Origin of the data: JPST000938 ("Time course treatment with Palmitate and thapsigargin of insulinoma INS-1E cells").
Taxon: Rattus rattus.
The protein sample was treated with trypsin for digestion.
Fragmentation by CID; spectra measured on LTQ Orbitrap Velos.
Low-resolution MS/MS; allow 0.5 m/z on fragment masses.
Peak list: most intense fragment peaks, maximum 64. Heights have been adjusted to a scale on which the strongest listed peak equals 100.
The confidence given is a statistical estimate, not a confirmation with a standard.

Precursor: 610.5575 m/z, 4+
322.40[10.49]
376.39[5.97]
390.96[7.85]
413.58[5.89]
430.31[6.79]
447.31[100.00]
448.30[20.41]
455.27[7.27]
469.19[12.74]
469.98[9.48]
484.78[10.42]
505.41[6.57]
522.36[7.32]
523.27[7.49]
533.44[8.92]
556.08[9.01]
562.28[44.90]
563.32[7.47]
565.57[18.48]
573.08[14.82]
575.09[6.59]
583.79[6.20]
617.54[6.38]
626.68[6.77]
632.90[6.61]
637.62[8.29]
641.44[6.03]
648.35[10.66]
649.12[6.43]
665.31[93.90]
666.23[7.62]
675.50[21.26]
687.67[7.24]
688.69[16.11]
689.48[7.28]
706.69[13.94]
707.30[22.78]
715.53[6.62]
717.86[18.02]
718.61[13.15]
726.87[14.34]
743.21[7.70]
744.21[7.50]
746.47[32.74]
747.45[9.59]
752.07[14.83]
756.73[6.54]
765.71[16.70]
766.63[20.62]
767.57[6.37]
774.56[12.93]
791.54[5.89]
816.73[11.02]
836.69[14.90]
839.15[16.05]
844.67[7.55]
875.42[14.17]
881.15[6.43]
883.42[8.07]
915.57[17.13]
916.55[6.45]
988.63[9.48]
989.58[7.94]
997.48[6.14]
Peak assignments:
  447.31 y4
  665.31 b13^3+
  562.28 y5
  746.47 y7
  675.50 y6
  448.30 y4 iso1
  752.07 y13^2+
  573.08 y10^2+
  875.42 y8
  816.73 y14^2+
  648.35 b7^2+
  747.45 y7 iso1
  988.63 y9
  533.44 b5^2+
  637.62 y11^2+
  523.27 b1
  563.32 y5 iso1
  430.31 y4-NH3
  881.15 y15^2+
  791.54 b3-NH3
Proposed peptides:
#1 [+304.2054]-W[+31.9898]REEQTERLEALDANSR, probability 0.85
Modified residues: an iTRAQ 8-plex tag on the N-terminus and dioxidation on W1
Molecular formula: C94[13C]7H163N32[15N]O37
Backbone bonds with an ion: 13 of 16
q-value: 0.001
Source protein: Clathrin light chain A (Clta, P08081)
Neutral mass: 2438.201 Da
Order not fixed by the main ion series: A14-R17